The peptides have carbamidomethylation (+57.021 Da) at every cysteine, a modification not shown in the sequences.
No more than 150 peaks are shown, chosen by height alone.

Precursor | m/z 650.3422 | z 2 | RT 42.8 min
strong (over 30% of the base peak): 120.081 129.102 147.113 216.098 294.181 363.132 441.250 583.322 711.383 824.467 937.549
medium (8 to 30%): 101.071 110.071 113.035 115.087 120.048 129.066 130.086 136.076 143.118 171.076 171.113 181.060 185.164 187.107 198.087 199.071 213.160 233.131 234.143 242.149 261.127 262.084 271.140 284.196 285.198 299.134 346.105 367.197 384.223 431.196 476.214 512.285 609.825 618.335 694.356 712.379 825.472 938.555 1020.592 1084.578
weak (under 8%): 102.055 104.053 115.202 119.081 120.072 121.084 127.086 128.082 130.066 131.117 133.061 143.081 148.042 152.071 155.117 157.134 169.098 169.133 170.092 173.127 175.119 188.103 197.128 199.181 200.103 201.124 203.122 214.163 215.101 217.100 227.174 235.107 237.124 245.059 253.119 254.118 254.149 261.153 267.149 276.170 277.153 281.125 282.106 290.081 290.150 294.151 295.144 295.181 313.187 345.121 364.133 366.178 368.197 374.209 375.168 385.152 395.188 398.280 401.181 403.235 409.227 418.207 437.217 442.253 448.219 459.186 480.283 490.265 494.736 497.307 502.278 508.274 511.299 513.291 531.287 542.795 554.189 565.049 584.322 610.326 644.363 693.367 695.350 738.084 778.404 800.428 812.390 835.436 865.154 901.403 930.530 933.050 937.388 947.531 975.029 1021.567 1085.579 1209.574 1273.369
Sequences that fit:
1. TNM[+15.9949]ILQAAFFK (near certain, 99%)
Mods: oxidation on M3
Formula: C60H94N14O16S
Precursor mass error: +0.4 ppm
Explained intensity: 64%
Bond coverage: 9 of 10
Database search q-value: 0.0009
Species: Pseudoramibacter alactolyticus
Measured neutral mass: 1298.670 Da
Order not shown by the fragments: T1-N2
Peak annotations: Imm-Q at 101.07, Imm-M at 104.05, internal AA-CO at 115.09, Imm-F at 120.08, Imm-F+i at 121.08, y(1)-H2O at 129.10, y(1)-NH3 at 130.09, internal AA at 143.08, y(1) at 147.11, a(2) at 188.10, b(2)-H2O at 198.09, b(2)-NH3 at 199.07, internal IL-CO at 199.18, internal QA at 200.10, b(2) at 216.10, b(2)+i at 217.10, internal IL at 227.17, internal M[+15.9949]I-CO at 233.13, internal LQ at 242.15, internal M[+15.9949]I at 261.13, internal NM[+15.9949] at 262.08, internal FF-CO at 267.15, internal QAA at 271.14, y(2)-H2O at 276.17, y(2)-NH3 at 277.15, internal AAF at 290.15, y(2) at 294.18, internal FF at 295.14, y(2)+i at 295.18, b(3)-CH4SO at 299.13, internal LQA at 313.19, b(3)-H2O at 345.12, b(3)-NH3 at 346.11, b(3) at 363.13, b(3)+i at 364.13, internal AFF at 366.18, internal M[+15.9949]IL at 374.21, internal NM[+15.9949]I at 375.17, internal LQAA at 384.22, internal QAAF at 418.21, internal AAFF at 437.22, y(3) at 441.25, y(3)+i at 442.25, a(4) at 448.22, b(4)-NH3 at 459.19, b(4) at 476.21, y(4) at 512.29, y(4)+i at 513.29, y(9)^2 at 542.80, y(5) at 583.32, y(5)+i at 584.32, y(6)-NH3 at 694.36, y(6) at 711.38, y(7) at 824.47, y(7)+i at 825.47, y(8) at 937.55, y(8)+i at 938.56, y(9)-CH4SO at 1020.59, y(9) at 1084.58, y(9)+i at 1085.58

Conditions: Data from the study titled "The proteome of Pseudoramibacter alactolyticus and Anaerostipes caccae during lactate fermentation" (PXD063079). The study's record names Anaerostipes caccae and Pseudoramibacter alactolyticus. Experimental condition: material: cells; time: mid-exponential phase. Proteins were subjected to digestion with trypsin. Peptides were fragmented with HCD and the spectra were recorded on Q Exactive.